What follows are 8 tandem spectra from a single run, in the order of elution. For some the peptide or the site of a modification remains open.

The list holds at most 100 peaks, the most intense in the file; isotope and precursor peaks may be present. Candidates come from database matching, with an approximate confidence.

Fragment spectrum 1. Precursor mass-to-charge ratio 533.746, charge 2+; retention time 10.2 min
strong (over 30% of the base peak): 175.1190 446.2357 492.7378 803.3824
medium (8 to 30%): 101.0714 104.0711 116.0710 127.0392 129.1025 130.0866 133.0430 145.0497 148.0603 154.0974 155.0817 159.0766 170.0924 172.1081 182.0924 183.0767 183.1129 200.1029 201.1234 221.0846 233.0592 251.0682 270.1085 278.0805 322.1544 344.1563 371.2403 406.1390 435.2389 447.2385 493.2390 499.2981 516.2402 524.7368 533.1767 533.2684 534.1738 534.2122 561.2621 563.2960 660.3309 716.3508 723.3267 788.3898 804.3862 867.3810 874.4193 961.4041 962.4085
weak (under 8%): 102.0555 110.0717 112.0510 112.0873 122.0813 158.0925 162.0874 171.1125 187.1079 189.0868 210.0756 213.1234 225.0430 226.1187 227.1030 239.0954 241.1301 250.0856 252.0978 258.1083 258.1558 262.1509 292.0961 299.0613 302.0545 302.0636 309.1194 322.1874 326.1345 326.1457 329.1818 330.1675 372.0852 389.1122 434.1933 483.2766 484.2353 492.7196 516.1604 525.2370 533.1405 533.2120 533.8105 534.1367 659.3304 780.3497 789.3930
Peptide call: QASGC(+57.02)QLM(+15.99)R - very high, 99%
Calculated monoisotopic mass: 1065.4695 Da; Explained intensity: 36%; Bonds covered: 7 of 8; Peptide ends: one end was not made by the enzyme
Peaks accounted for:
mz,ion
175.1190,y1
803.3824,y7-CH4SO
524.7368,p-H2O++
563.2960,y4
435.2389,y3
182.0924,b2-H2O
172.1081,a2
867.3810,y7
101.0714,a1
200.1029,b2
804.3862,y7-CH4SO 13C
499.2981,y4-CH4SO
344.1563,b4
270.1085,b3-NH3
322.1544,y2
371.2403,y3-CH4SO
723.3267,y5
716.3508,y6-CH4SO
183.0767,b2-NH3
874.4193,y8-CH4SO
133.0430,imm(C(cam))
780.3497,y6
326.1457,b4-H2O
158.0925,y1-NH3
659.3304,y5-CH4SO
112.0873,imm(R-NH3)
434.1933,y7++
525.2370,p-H2O++ 13C
258.1558,y2-CH4SO

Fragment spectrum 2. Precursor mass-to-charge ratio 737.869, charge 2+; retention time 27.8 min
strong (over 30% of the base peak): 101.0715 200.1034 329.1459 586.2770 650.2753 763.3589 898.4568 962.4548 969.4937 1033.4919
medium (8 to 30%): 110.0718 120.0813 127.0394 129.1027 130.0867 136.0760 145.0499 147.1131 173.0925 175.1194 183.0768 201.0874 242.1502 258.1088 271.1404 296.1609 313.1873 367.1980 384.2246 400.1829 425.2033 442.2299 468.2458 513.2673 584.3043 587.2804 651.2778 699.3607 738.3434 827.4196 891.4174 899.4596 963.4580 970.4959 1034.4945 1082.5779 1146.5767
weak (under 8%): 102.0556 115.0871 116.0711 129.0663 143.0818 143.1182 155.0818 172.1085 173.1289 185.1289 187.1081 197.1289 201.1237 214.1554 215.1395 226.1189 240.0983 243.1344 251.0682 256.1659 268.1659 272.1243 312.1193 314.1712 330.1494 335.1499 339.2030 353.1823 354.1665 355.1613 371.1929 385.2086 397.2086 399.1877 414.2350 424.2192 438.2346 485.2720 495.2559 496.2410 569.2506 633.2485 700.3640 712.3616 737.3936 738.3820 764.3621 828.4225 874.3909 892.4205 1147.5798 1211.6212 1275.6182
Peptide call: AQQ(+0.98)LAAQLPAM(+15.99)C(+57.02)R - high, 90%
Calculated monoisotopic mass: 1473.7068 Da; Explained intensity: 76%; Bonds covered: 9 of 12
Peaks accounted for:
mz,ion
650.2753,y5
329.1459,b3
586.2770,y5-CH4SO
200.1034,b2
898.4568,y8-CH4SO
962.4548,y8
969.4937,y9-CH4SO
1033.4919,y9
101.0715,imm(Q)
763.3589,y6
175.1194,y1
891.4174,y7
827.4196,y7-CH4SO
699.3607,y6-CH4SO
442.2299,b4
183.0768,b2-NH3
651.2778,y5 13C
258.1088,int(QQ(+0.98))
513.2673,b5
963.4580,y8 13C
899.4596,y8-CH4SO 13C
1082.5779,y10-CH4SO
970.4959,y9-CH4SO 13C
1146.5767,y10
584.3043,b6
1034.4945,y9 13C
271.1404,int(AAQ)
242.1502,int(QL)
425.2033,b4-NH3
587.2804,y5-CH4SO 13C
313.1873,int(AQL)
384.2246,int(LAAQ)
215.1395,int(Q(+0.98)L-CO)
115.0871,int(AA-CO)
495.2559,b5-H2O
214.1554,int(QL-CO)
335.1499,y2
892.4205,y7 13C
764.3621,y6 13C
185.1289,int(LA)
312.1193,b3-NH3
143.0818,int(AA)
496.2410,b5-NH3
633.2485,y5-NH3
1211.6212,y11-CH4SO
414.2350,a4
314.1712,int(Q(+0.98)LA)
371.1929,int(QQ(+0.98)L)
712.3616,b7
424.2192,b4-H2O
1275.6182,y11
243.1344,int(Q(+0.98)L)
828.4225,y7-CH4SO 13C
330.1494,b3 13C
485.2720,a5
339.2030,int(QLP)
1147.5798,y10 13C
385.2086,int(Q(+0.98)LAA)
874.3909,y7-NH3
256.1659,int(LAA)
700.3640,y6-CH4SO 13C
172.1085,a2

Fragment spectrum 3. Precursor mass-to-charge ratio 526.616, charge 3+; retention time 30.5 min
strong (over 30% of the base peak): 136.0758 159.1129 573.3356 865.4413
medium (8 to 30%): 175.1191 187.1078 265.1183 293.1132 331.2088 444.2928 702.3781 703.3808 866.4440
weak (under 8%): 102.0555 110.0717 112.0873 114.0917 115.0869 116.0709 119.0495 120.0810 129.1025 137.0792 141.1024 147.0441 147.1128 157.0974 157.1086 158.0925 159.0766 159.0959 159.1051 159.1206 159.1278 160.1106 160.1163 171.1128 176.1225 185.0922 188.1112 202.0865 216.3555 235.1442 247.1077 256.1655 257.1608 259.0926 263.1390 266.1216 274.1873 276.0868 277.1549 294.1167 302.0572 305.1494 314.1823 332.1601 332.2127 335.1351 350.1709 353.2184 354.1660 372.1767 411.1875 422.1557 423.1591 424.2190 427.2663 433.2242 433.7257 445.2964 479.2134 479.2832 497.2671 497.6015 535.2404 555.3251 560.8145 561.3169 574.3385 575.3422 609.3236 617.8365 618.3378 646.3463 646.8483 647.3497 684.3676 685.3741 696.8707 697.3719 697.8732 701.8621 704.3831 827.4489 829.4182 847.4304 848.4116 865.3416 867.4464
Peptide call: SPTGNYLNAITNRR isolated at M+1 - low, 60%
Peaks accounted for:
mz,ion
136.0758,imm(Y)
175.1191,y1
696.8707,y12++
697.3719,y12++ 13C
646.3463,y11++
646.8483,y11++ 13C
157.0974,a2
137.0792,imm(Y) 13C
697.8732,y12++ 13C2
185.0922,b2
158.0925,y1-NH3
560.8145,y9++
647.3497,y11++ 13C2
618.3378,y10++ 13C
479.2832,y8++
561.3169,y9++ 13C
701.8621,b13++
112.0873,imm(R-NH3)
617.8365,y10++
497.6015,y13+++ 13C
497.2671,y13+++
827.4489,y7-NH3
609.3236,y10-NH3++
176.1225,y1 13C
157.1086,y1-H2O

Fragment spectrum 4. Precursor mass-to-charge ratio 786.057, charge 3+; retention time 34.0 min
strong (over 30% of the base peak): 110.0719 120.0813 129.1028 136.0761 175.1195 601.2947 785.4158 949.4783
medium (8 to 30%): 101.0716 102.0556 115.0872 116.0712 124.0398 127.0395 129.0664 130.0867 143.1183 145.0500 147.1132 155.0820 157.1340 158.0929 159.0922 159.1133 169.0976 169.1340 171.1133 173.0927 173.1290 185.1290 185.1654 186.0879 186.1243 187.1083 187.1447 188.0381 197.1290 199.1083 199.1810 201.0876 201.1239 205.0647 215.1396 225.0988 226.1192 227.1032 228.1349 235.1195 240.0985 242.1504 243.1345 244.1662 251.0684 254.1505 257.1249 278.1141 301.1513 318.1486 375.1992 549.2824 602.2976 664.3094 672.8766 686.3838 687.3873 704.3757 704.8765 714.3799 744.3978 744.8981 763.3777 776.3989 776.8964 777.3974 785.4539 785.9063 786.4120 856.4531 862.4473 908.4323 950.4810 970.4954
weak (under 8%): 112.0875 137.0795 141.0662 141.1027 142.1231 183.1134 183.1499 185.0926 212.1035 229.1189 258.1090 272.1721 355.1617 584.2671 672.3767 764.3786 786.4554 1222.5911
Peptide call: GM(+15.99)LQPHQITAEYNAAIPEAER isolated at M+1 - high, 90%
Calculated monoisotopic mass: 2354.1325 Da; Explained intensity: 33%; Bonds covered: 9 of 20
Peaks accounted for:
mz,ion
601.2947,y5
136.0761,imm(Y)
175.1195,y1
110.0719,imm(H)
101.0716,imm(Q)
205.0647,b2
602.2976,y5 13C
714.3799,y6
102.0556,imm(E)
301.1513,y5++
856.4531,y8
375.1992,y3
970.4954,y9
257.1249,int(NAA)
158.0929,y1-NH3
254.1505,b3-CH4SO
318.1486,b3
1222.5911,b11
112.0875,imm(R-NH3)
137.0795,imm(Y) 13C
141.0662,b2-CH4SO
584.2671,y5-NH3

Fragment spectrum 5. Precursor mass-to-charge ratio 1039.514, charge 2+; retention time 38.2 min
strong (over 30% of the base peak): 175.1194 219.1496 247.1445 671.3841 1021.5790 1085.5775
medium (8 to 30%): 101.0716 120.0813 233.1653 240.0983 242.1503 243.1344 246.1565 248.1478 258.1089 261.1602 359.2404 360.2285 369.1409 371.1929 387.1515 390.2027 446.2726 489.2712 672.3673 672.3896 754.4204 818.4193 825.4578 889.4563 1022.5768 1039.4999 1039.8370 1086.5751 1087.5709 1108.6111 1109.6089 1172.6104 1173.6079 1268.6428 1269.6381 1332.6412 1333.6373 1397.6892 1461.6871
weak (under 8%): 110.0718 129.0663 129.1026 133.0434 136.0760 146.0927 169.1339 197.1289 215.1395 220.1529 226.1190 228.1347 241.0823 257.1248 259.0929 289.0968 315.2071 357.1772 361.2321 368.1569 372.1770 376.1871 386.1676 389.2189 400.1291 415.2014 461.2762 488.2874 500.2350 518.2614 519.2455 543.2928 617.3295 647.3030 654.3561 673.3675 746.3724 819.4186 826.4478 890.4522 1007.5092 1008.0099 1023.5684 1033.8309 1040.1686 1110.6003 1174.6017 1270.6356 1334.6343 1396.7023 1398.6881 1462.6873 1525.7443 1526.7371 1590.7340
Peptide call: VFLQQ(+0.98)Q(+0.98)C(+57.02)SPVAM(+15.99)PQSLAR - low, 50% or VFLQ(+0.98)QQ(+0.98)C(+57.02)SPVAM(+15.99)PQSLAR - low, 45%
Peaks accounted for for the leading candidate:
mz,ion
671.3841,y6
247.1445,b2
219.1496,a2
1021.5790,y10-CH4SO
1085.5775,y10
175.1194,y1
360.2285,b3
1086.5751,y10 13C
246.1565,y2
120.0813,imm(F)
446.2726,y4
258.1089,int(QQ(+0.98))
1022.5768,y10-CH4SO 13C
1172.6104,y11
1108.6111,y11-CH4SO
889.4563,y8
1268.6428,y12-CH4SO
818.4193,y7
1332.6412,y12
825.4578,y8-CH4SO
1173.6079,y11 13C
242.1503,int(LQ)
1269.6381,y12-CH4SO 13C
672.3896,y6 13C
1333.6373,y12 13C
1109.6089,y11-CH4SO 13C
101.0716,imm(Q)
261.1602,int(FL)
371.1929,int(LQQ(+0.98))
359.2404,y3
754.4204,y7-CH4SO
1397.6892,y13-CH4SO
1039.4999,p++
248.1478,b2 13C
1087.5709,y10 13C2
387.1515,int(QQ(+0.98)Q(+0.98))
1461.6871,y13
233.1653,int(FL-CO)
890.4522,y8 13C
259.0929,int(Q(+0.98)Q(+0.98))
1398.6881,y13-CH4SO 13C
226.1190,int(PQ)
617.3295,b5
415.2014,int(PVAM(+15.99))
1526.7371,y14-CH4SO
746.3724,b6
518.2614,int(FLQQ(+0.98))
1174.6017,y11 13C2
543.2928,y10++
1334.6343,y12 13C2
500.2350,int(LQQ(+0.98)Q(+0.98))
819.4186,y7 13C
389.2189,int(FLQ)
1462.6873,y13 13C
1590.7340,y14
1270.6356,y12-CH4SO 13C2
220.1529,a2 13C
361.2321,b3 13C
1008.0099,p-CH4SO++ 13C
169.1339,int(PV-CO)
1007.5092,p-CH4SO++
133.0434,imm(C(cam))
488.2874,b4
654.3561,y6-NH3
197.1289,int(PV)

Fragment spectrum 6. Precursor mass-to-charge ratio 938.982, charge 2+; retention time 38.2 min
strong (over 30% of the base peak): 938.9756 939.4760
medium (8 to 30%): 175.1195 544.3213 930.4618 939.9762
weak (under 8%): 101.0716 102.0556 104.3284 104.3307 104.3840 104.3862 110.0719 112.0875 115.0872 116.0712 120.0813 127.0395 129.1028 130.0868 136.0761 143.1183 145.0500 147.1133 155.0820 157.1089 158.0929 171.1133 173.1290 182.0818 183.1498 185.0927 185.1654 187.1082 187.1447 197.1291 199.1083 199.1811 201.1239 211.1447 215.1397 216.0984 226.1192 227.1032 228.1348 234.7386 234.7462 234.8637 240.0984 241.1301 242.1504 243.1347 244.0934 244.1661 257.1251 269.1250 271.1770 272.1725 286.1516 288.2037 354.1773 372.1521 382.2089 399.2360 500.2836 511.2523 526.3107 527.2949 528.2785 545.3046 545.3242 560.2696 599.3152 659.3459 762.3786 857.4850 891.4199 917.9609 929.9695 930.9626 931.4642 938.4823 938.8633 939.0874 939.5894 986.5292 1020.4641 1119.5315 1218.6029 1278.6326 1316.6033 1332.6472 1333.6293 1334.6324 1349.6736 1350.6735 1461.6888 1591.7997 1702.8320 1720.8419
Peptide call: RELEAYQ(+0.98)Q(+0.98)VVDQQLR - very high, 99%
Calculated monoisotopic mass: 1875.9327 Da; Explained intensity: 88%; Bonds covered: 14 of 14
Peaks accounted for:
mz,ion
938.9756,p++
939.4760,p++ 13C
544.3213,y4
930.4618,p-NH3++
939.9762,p++ 13C2
175.1195,y1
930.9626,p-NH3++ 13C
1333.6293,b11
1334.6324,b11 13C
136.0761,imm(Y)
528.2785,b4
157.1089,y1-H2O
545.3242,y4 13C
101.0716,imm(Q)
1020.4641,b8
288.2037,y2
1349.6736,y11
158.0929,y1-NH3
929.9695,p-H2O++
931.4642,p-NH3++ 13C2
891.4199,b7
286.1516,b2
271.1770,y2-NH3
112.0875,imm(R-NH3)
1119.5315,b9
399.2360,b3
857.4850,y7
1218.6029,b10
986.5292,y8
269.1250,b2-NH3
244.0934,int(DQ)
527.2949,y4-NH3
257.1251,int(QQ)
526.3107,y4-H2O
215.1397,int(EL-CO)
243.1347,int(EL)
216.0984,int(DQ-CO)
1720.8419,y14
1316.6033,b11-NH3
1278.6326,y10
511.2523,b4-NH3
102.0556,imm(E)
1702.8320,b14
1350.6735,y11 13C
599.3152,b5
659.3459,y5
372.1521,int(DQQ)
382.2089,b3-NH3
560.2696,b9++
762.3786,b6
500.2836,a4
1332.6472,y11-NH3
242.1504,int(QL)
1591.7997,y13
1461.6888,b12

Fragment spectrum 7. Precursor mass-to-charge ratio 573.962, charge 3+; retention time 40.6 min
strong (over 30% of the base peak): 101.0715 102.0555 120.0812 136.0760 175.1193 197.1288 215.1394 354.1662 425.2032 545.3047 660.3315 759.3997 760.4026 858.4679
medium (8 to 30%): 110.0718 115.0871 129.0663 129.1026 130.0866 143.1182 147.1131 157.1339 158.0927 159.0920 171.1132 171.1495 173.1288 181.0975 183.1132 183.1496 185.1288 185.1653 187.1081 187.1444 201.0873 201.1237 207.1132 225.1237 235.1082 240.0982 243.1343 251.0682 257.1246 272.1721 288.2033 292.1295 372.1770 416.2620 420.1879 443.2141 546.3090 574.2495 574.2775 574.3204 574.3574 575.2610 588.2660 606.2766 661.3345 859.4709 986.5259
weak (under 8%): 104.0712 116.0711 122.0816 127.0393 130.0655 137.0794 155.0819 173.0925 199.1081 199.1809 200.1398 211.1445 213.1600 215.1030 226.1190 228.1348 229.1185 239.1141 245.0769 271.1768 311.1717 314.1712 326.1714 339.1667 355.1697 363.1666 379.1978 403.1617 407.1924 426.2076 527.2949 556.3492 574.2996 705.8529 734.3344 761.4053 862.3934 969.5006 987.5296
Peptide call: ELEAYQQVVDQ(+0.98)QLR - very high, 98%
Calculated monoisotopic mass: 1718.8475 Da; Explained intensity: 63%; Bonds covered: 12 of 13
Peaks accounted for:
mz,ion
759.3997,y6
660.3315,y5
136.0760,imm(Y)
175.1193,y1
545.3047,y4
101.0715,imm(Q)
215.1394,a2
760.4026,y6 13C
354.1662,b3-H2O
425.2032,b4-H2O
858.4679,y7
102.0555,a1
225.1237,b2-H2O
661.3345,y5 13C
292.1295,int(YQ)
243.1343,b2
201.0873,int(EA)
416.2620,y3
443.2141,b4
859.4709,y7 13C
257.1246,int(QQ)
546.3090,y4 13C
207.1132,int(AY-CO)
187.1081,int(VD-CO)
986.5259,y8
288.2033,y2
588.2660,b5-H2O
158.0927,y1-NH3
372.1770,b3
420.1879,int(YQQ)
606.2766,b5
235.1082,int(AY)
363.1666,int(AYQ)
215.1030,int(VD)
426.2076,b4-H2O 13C
761.4053,y6 13C2
314.1712,int(LEA)
200.1398,int(QV-CO)
228.1348,int(QV)
137.0794,imm(Y) 13C
969.5006,y8-NH3
271.1768,y2-NH3
355.1697,b3-H2O 13C
173.0925,int(EA-CO)
987.5296,y8 13C
734.3344,b6
862.3934,b7
527.2949,y4-H2O
245.0769,int(DQ(+0.98))

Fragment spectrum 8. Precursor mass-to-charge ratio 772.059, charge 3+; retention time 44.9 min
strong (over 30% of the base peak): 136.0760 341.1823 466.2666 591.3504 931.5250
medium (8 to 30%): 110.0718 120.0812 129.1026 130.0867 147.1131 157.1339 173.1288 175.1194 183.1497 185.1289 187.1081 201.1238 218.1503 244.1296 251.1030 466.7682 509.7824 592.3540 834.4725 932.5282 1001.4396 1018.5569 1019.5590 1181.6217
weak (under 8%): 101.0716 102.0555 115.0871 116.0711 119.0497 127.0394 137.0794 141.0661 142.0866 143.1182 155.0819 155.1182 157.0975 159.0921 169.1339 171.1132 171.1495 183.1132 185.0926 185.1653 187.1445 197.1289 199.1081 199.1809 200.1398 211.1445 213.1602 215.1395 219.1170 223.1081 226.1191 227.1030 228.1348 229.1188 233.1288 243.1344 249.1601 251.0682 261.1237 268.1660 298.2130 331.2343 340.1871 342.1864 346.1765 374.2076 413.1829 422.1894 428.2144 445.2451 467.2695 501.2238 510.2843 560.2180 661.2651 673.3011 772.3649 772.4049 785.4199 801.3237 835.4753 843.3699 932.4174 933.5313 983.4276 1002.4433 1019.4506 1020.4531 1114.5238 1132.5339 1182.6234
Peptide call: LPEWM(+15.99)TSASIFSPMKPYLAK isolated at M+1 - high, 90%
Calculated monoisotopic mass: 2312.1585 Da; Explained intensity: 41%; Bonds covered: 10 of 19
Peaks accounted for:
mz,ion
136.0760,imm(Y)
591.3504,y5
129.1026,y1-H2O
120.0812,imm(F)
147.1131,y1
1001.4396,b9-H2O
592.3540,y5 13C
201.1238,y2-NH3
130.0867,y1-NH3
183.1497,a2
218.1503,y2
137.0794,imm(Y) 13C
1002.4433,b9-H2O 13C
413.1829,int(PEW)
374.2076,int(PYL)
1019.4506,b9
159.0921,imm(W)
560.2180,int(PEWM(+15.99))
200.1398,y2-H2O
211.1445,b2
932.4174,b8
445.2451,int(IFSP)
102.0555,imm(E)
1114.5238,b10-H2O
331.2343,y3
1132.5339,b10
673.3011,b5
1020.4531,b9 13C
340.1871,b3
661.2651,int(PEWM(+15.99)T)
843.3699,b7-H2O

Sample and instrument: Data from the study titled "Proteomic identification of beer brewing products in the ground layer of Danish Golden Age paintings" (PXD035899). Palaeoproteomic analysis of the ground layer of canvas paintings from the Danish Golden Age, to identify the protein-based materials used. Samples from ten paintings were digested and measured by LC-MS/MS alongside laboratory blanks, and the data were also processed with a metabolomics workflow. Experimental condition: material: painting ground layer (canvas). Digestion enzyme: trypsin. Mass spectrometer: Q Exactive HF. Fragmentation method: HCD.